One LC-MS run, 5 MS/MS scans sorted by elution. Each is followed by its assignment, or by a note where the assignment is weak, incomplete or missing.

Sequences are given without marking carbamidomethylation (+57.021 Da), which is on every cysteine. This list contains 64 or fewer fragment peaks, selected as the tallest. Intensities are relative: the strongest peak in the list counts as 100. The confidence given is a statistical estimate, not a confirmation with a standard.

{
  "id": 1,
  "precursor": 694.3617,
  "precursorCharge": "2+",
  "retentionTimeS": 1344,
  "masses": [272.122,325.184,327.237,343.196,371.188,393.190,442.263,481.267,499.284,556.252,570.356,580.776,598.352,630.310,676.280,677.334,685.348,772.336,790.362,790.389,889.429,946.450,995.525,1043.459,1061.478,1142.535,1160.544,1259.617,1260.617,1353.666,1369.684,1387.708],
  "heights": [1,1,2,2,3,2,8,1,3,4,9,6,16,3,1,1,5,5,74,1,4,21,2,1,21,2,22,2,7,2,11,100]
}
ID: KVVDGVPHYMSR
Conf.: 99%
Lower-ranked matches: n/a
Elemental formula: C61H98N18O17S; Measured neutral mass: 1386.709 Da
Peak labels: {"1387.708": "prec+", "790.362": "y6+", "1160.544": "y10+", "1061.478": "y9+", "946.450": "y8+", "598.352": "b6+", "570.356": "a6+", "442.263": "b4+", "580.776": "y10++", "685.348": "prec-H2O++", "889.429": "y7+", "556.252": "y4+", "630.310": "y11++", "371.188": "int(VVDG)", "499.284": "b5+", "327.237": "b3+", "1259.617": "y11+", "995.525": "b9+", "1142.535": "y10-H2O+", "393.190": "y3+", "1043.459": "y9-H2O+", "272.122": "int(VDG)", "676.280": "y5-NH3+"}

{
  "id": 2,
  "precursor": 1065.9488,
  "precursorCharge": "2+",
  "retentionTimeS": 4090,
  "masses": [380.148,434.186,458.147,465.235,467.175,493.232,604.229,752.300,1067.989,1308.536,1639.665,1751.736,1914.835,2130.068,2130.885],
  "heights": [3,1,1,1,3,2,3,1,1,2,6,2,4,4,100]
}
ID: SEYISDGAACAAAFLHCCK
Conf.: 90%
Lower-ranked matches: n/a
Elemental formula: C89H135N25O30S3; Measured neutral mass: 2129.883 Da
Peak labels: {"1914.835": "y17+", "467.175": "y3+", "604.229": "y4+", "380.148": "b3+", "1751.736": "y16+", "493.232": "b4+", "465.235": "a4+", "752.300": "b7+"}

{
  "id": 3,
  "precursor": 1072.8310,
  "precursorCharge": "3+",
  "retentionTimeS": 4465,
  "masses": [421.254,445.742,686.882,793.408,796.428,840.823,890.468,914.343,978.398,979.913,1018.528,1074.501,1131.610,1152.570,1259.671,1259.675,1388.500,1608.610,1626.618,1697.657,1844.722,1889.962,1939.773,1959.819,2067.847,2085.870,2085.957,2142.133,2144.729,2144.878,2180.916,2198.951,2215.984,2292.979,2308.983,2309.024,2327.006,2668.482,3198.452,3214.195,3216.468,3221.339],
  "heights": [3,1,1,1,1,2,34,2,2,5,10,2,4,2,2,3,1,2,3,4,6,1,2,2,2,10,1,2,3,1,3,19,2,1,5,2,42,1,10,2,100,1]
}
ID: TSDHPSSSDPSDNGGNAAFLQLQPGDTVFVR
Conf.: 90%
Lower-ranked matches: n/a
Elemental formula: C136H206N40O51; Measured neutral mass: 3215.471 Da
Peak labels: {"3216.468": "prec+", "2327.006": "b23+", "890.468": "y8+", "2198.951": "b22+", "1018.528": "y9+", "2085.870": "b21+", "1844.722": "b19+", "1697.657": "b18+", "1131.610": "y10+", "1626.618": "b17+", "1259.675": "y11+", "421.254": "y3+", "1608.610": "b17-H2O+", "2067.847": "b21-H2O+", "914.343": "b9+", "840.823": "b18-NH3++", "1889.962": "y18+", "445.742": "y8++", "686.882": "y12++"}

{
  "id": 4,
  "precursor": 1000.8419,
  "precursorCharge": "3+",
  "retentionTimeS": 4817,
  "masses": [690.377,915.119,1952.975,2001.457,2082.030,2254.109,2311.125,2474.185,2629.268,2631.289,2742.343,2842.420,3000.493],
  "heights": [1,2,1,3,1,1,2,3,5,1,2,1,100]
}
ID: SAVLGVYGHYVRPYAGDYLSETIDNIK
Conf.: 60%
Lower-ranked matches: anything else (confidence 40%)
Measured neutral mass: 2999.504 Da
Peak labels: {"3000.493": "prec+", "2474.185": "y21+", "2311.125": "y20+", "915.119": "y24+++", "2842.420": "y25+", "2082.030": "b19+", "2254.109": "y19+", "690.377": "b7+"}

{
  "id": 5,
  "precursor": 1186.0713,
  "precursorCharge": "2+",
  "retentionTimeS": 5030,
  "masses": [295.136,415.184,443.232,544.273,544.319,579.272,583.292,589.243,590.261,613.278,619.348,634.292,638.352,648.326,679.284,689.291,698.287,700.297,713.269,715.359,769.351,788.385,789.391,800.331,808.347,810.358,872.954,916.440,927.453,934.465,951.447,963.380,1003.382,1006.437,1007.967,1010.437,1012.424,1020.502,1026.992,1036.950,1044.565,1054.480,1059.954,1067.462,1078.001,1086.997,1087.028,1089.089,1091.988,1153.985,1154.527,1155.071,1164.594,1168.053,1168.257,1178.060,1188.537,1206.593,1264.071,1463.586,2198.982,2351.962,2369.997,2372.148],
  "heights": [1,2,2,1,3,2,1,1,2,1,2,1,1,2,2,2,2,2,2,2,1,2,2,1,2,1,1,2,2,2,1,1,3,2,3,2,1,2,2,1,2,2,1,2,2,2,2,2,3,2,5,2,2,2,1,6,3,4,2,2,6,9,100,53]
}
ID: AATIM(+15.99)DITTSLASQYEDQLQR
Conf.: 90%
Lower-ranked matches: n/a
Elemental formula: C99H163N27O38S; Measured neutral mass: 2370.128 Da
Peak labels: {"544.319": "y4+", "1007.967": "y17++", "916.440": "b9-H2O+", "788.385": "y6+", "951.447": "y7+"}
Probably mixed in: TSYNLNDVLSEMGM(+15.99)TDM(+15.99)FGGR/2 at m/z 1185.50, with b5+ 579.272, y6+ 698.287, b7+ 808.347, y13+ 1463.586

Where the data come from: Proteins were proteolysed with trypsin. Run on timsTOF Pro.